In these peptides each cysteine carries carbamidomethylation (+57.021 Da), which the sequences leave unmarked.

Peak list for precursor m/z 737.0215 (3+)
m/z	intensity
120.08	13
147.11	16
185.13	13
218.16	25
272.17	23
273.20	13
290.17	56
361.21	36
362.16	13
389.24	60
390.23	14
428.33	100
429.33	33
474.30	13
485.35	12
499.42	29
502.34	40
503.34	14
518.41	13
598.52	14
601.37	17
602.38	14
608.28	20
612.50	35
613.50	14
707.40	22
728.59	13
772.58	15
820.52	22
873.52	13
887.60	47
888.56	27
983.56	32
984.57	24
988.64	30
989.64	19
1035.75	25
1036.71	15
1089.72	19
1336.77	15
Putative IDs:
1. SSDVIVSNASCTTN[Deamidated]CLAPLAK (prob. 98%)
Explained intensity: 73%
Bond coverage: 13 of 20
Protein match: Glyceraldehyde-3-phosphate dehydrogenase (GAPDH1, A0A125YJ40)
Location: 291-311
Measured neutral mass: 2208.043 Da
Order not fixed by the main ion series: S1-D3, S7-A9, S10-C11, P18-L19, A20-K21
Fragment matches: y2 218.16, y4 428.33, y5 499.42, y6 612.50, y7 772.58, y8 887.60, y9 988.64, y10 1089.72, y12 1336.77, b3 290.17, b4 389.24, b5 502.34, b6 601.37, b9 873.52, b3-H2O 272.17, b5-NH3 485.35, a4 361.21, a5 474.30, y1 or a2 147.11, b4+i 390.23, y4+i 429.33, b5+i 503.34, y6+i 613.50, y8+i 888.56, y9+i 989.64

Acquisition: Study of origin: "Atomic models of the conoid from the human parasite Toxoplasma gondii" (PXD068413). The sample was taken from Toxoplasma gondii. Digest: trypsin. Recorded on Orbitrap Eclipse. Low-resolution MS/MS; allow 0.5 m/z on fragment masses.